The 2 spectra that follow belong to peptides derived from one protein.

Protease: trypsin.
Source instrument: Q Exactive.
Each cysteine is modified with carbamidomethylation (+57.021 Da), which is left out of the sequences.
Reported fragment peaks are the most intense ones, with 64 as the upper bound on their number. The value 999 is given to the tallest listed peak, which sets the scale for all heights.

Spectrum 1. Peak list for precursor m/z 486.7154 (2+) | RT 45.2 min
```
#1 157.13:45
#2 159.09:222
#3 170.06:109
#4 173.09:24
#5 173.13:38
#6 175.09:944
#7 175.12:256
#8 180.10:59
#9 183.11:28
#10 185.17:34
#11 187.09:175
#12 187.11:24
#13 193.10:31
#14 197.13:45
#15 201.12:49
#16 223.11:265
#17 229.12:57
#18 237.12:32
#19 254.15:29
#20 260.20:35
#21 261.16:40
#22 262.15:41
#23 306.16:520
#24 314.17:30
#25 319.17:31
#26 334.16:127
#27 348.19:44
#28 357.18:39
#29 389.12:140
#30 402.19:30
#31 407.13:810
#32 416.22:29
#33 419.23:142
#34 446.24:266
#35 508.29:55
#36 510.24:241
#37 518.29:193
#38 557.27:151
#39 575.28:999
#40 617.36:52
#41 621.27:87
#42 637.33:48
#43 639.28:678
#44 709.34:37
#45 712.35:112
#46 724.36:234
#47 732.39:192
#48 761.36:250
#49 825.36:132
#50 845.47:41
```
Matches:
1) FWETM[+15.9949]SR (high)
Assignments: imm W (159.09), y1 (175.12), y2 (262.15), a2 (306.16), b2 (334.16), y4-CH4SO (446.24), y4 (510.24), y5-CH4SO (575.28), y5-H2O (621.27), y5 (639.28), y6-CH4SO (761.36), y6 (825.36)

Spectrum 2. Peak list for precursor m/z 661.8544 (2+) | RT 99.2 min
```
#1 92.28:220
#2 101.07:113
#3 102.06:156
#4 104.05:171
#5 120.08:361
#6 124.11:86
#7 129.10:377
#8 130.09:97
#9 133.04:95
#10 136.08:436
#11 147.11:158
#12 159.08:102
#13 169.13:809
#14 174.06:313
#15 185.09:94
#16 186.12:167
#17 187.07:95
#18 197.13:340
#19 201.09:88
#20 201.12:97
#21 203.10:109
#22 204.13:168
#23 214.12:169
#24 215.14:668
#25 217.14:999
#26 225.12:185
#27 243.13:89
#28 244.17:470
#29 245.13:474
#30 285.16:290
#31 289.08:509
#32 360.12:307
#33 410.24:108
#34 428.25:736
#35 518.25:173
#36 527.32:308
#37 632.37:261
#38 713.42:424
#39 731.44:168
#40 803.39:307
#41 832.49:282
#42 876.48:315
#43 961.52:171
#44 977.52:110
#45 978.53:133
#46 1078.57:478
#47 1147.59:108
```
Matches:
1) IMTTYSVVPSPK (high)
Assignments: imm M (104.05), y1-H2O (129.10), y1-NH3 (130.09), imm Y (136.08), y1 (147.11), int VP-CO (169.13), int PS (185.09), int VP (197.13), int TT (203.10), a2 (217.14), y2 (244.17), b2 (245.13), y4-H2O (410.24), y4 (428.25), y5 (527.32), y7 (713.42), y8 (876.48), y9 (977.52), y10 (1078.57)

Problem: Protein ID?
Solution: Tubulin beta chain (TUB3, B8BRR6, Thalassiosira pseudonana).

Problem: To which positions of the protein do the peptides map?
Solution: FWETMSR (20-26), IMTTYSVVPSPK (164-175).

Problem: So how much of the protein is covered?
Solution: 19 of 449 residues; coverage 4%.